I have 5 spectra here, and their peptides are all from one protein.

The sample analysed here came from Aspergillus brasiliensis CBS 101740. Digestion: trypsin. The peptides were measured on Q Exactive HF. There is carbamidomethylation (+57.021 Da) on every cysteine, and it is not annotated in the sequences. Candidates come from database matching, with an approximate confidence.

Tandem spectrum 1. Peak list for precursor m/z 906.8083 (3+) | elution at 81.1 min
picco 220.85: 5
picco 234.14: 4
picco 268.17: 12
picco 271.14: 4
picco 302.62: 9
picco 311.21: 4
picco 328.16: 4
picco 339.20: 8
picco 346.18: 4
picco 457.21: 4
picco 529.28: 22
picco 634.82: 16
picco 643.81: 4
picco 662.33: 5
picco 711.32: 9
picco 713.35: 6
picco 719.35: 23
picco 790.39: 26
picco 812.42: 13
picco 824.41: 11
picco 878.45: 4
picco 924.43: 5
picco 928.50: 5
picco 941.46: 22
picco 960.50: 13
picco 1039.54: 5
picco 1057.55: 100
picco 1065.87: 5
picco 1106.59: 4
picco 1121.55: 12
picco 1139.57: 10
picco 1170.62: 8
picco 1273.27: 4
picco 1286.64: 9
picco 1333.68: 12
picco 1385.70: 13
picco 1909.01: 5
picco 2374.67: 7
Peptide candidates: {"AAQGQSGIVEPTFVYLPGIAGGEEISK": "99%"}
Peak identities: y2 (234.14) | y6 (662.33) | y7 (719.35) | y8 (790.39) | y10 (960.50) | y11 (1057.55) | y11++ (529.28) | y12 (1170.62) | y13 (1333.68) | b3 (271.14) | b4 (328.16) | b8 (713.35) | b9 (812.42) | b10 (941.46) | b12 (1139.57) | b13 (1286.64) | b14 (1385.70) | y11-H2O (1039.54) | b10-NH3 (924.43) | b12-H2O (1121.55) | internal LPG (268.17) | internal PGIA (339.20) | internal PTF (346.18)

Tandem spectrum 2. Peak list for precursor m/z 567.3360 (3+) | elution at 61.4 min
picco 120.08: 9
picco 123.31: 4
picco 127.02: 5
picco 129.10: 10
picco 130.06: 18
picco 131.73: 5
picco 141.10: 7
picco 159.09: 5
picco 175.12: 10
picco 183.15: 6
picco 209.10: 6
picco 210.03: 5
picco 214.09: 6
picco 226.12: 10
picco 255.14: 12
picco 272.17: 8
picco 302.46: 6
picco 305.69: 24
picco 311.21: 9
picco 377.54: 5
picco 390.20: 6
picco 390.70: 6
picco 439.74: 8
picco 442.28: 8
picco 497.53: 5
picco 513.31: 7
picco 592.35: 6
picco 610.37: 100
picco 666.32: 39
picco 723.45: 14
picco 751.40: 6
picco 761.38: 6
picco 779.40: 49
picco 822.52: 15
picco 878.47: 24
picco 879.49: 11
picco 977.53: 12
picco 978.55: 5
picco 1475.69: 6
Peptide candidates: {"HALTGADIVVIPAGIPR": "99%"}
Peak identities: y1 (175.12) | y2 (272.17) | y4 (442.28) | y5 (513.31) | y6 (610.37) | y6++ (305.69) | y7 (723.45) | y8 (822.52) | b2 (209.10) | b7 (666.32) | b8 (779.40) | b8++ (390.20) | b9 (878.47) | b9++ (439.74) | b10 (977.53) | y2-NH3 (255.14) | b8-H2O (761.38) | internal PAG (226.12)

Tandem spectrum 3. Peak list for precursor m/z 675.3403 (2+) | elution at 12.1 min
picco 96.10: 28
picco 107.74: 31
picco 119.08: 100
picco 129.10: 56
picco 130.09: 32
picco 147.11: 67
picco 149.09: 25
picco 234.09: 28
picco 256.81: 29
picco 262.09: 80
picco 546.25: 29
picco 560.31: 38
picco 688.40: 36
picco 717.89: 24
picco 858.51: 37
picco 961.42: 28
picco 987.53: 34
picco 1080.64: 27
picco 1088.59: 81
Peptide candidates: {"TCTEGLKGNIEK": "99%"}
Peak identities: y1 (147.11) | y5 (560.31) | y6 (688.40) | y8 (858.51) | y9 (987.53) | y10 (1088.59) | b2 (262.09) | y1-H2O (129.10) | y1-NH3 (130.09) | a2 (234.09)

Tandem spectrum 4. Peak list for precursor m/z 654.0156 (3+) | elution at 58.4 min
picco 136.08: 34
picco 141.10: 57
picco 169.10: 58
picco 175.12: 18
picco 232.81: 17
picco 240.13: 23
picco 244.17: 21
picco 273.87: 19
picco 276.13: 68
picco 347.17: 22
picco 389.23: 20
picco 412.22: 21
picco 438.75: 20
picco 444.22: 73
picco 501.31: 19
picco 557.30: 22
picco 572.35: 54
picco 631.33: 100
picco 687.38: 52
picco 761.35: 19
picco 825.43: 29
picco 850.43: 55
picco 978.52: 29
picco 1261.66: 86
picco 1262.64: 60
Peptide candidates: {"AAPAFQIPADKYDALVNR": "98%"}
Peak identities: y1 (175.12) | y4 (501.31) | y5 (572.35) | y6 (687.38) | y7 (850.43) | y8 (978.52) | y11 (1261.66) | y11++ (631.33) | y14++ (825.43) | b3 (240.13) | internal AP-CO (141.10) | internal AP (169.10) | internal FQ (276.13) | internal PADK (412.22) | internal PAFQ (444.22) | internal PAFQI (557.30) | immonium Y (136.08)

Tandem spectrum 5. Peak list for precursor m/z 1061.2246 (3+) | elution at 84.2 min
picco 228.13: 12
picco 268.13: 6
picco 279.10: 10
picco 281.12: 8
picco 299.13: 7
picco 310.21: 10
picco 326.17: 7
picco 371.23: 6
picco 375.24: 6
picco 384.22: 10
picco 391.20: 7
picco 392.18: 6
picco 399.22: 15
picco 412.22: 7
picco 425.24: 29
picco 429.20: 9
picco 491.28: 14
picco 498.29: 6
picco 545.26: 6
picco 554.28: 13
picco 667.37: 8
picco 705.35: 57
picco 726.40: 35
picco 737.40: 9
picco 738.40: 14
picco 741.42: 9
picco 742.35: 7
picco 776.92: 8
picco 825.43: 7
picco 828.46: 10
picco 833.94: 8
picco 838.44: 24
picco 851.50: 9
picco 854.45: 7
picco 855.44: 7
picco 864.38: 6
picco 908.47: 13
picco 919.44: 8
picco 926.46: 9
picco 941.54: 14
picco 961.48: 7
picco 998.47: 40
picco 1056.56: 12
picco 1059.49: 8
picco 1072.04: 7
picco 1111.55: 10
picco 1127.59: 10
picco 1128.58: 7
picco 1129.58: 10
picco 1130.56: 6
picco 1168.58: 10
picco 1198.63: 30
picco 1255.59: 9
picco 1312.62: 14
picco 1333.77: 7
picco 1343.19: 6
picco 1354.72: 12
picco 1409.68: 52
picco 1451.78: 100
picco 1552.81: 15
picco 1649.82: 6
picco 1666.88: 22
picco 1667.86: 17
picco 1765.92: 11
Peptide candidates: {"TSPLVDELALYDVVNTPGVAADLSHISSVAK": "99%"}
Peak identities: y5 (491.28) | y7 (741.42) | y8 (828.46) | y9 (941.54) | y10 (1056.56) | y11 (1127.59) | y12 (1198.63) | y14 (1354.72) | y15 (1451.78) | y15++ (726.40) | y16 (1552.81) | y16++ (776.92) | y17 (1666.88) | y17++ (833.94) | y18 (1765.92) | y21++ (1072.04) | y22++ (1128.58) | b4 (399.22) | b5 (498.29) | b7 (742.35) | b8 (855.44) | y17-NH3++ (825.43) | b3-H2O (268.13) | b9-H2O (908.47) | a4 (371.23) | internal GVA (228.13) | internal YD (279.10) | internal PLV (310.21) | internal LYD (392.18) | internal VNTP (412.22) | internal PLVD (425.24) | internal DELA (429.20) | internal PLVDE (554.28)

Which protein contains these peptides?
malate dehydrogenase (ASPBRDRAFT_67945, A0A1L9UC22).

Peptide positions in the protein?
TSPLVDELALYDVVNTPGVAADLSHISSVAK (23-53), HALTGADIVVIPAGIPR (66-82), AAPAFQIPADKYDALVNR (191-208), AAQGQSGIVEPTFVYLPGIAGGEEISK (244-270), TCTEGLKGNIEK (308-319).

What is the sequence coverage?
A total of 105 of 330 residues (32%).